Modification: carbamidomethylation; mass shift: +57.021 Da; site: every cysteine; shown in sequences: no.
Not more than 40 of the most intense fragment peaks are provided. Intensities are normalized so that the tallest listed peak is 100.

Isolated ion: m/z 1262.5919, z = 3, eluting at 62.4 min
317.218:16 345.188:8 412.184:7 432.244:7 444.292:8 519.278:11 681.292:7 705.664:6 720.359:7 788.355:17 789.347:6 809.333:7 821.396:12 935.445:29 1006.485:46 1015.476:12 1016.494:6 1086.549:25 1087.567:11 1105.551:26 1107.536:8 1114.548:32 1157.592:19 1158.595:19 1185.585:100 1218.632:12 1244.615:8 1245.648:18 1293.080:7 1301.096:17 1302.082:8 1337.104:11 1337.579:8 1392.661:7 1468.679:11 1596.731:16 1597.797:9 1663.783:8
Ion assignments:
ion	m/z
b12	1185.585
y10	1006.485
b11	1114.548
y9	935.445
y11	1105.551
a11	1086.549
a12+i	1158.595
a12	1157.592
y25(2+)	1301.096
b8	788.355
y3	317.218
y12	1218.632
y8	821.396
b10	1015.476
y5	519.278
b15	1468.679
b3	345.188
y7	720.359
PGEQ internal	412.184
y4	432.244
Peptide call: STRPGSSDINVAPGEQGPDQEETNTLVANTSNSN[Deamidated]GLK
Conf.: 90%
Alternative assignments: none found
Chemical formula: C153H249N47O65
Error: -2.2 ppm
Matched intensity: 73%
Protein match: Proton-coupled zinc antiporter SLC30A1 (SLC30A1, Q9Y6M5)
Position in protein: 167-203

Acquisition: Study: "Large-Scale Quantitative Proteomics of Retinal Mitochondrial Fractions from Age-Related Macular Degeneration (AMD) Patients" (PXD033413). Sample origin: Homo sapiens. Conditions of this sample: material: retinal pigment epithelium, organelle-enriched fraction; clinical group: early AMD (Minnesota Grading System stage 2). Cleavage enzyme: trypsin. Instrument: Orbitrap Fusion Lumos.